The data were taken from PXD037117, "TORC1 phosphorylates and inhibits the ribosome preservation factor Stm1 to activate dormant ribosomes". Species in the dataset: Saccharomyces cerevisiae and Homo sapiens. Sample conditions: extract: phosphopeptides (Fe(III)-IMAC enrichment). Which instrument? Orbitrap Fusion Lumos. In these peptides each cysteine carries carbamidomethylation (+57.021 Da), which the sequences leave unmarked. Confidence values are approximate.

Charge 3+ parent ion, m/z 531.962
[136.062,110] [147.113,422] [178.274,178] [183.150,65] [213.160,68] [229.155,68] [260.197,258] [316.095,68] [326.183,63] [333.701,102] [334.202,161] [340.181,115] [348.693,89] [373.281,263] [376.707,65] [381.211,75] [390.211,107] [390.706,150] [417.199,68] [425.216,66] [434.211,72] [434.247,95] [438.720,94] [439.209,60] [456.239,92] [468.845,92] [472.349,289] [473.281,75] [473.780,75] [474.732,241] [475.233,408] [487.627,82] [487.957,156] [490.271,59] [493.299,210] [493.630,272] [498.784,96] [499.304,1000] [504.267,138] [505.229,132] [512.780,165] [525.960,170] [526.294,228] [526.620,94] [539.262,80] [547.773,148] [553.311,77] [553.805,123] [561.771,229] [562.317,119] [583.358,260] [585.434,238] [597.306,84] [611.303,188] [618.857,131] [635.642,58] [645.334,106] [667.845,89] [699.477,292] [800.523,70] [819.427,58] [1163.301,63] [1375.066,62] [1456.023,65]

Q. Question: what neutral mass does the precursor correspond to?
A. In daltons, 1592.864, from (m/z − 1.00728) × 3.

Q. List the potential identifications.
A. LRKDS[Phospho]NTNIVLLK, 0.98

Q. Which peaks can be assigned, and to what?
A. 499.30 (p-H3PO4+++), 147.11 (y1), 699.48 (y6), 472.35 (y4), 373.28 (y3), 260.20 (y2), 585.43 (y5), 561.77 (b9++), 526.29 (p-H2O+++ isotope), 611.30 (b10++), 525.96 (p-H2O+++), 512.78 (b9-H3PO4++), 505.23 (b8++), 618.86 (b11-H3PO4++), 562.32 (b10-H3PO4++), 526.62 (p-H2O+++ 2nd isotope), 456.24 (b8-H3PO4++), 667.85 (b11++), 348.69 (b6-H3PO4++), 800.52 (y7), 213.16 (internal IV)

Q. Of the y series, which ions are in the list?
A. y1, y2, y3, y4, y5, y6 and y7.

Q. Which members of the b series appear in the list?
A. b8, b9, b10 and b11.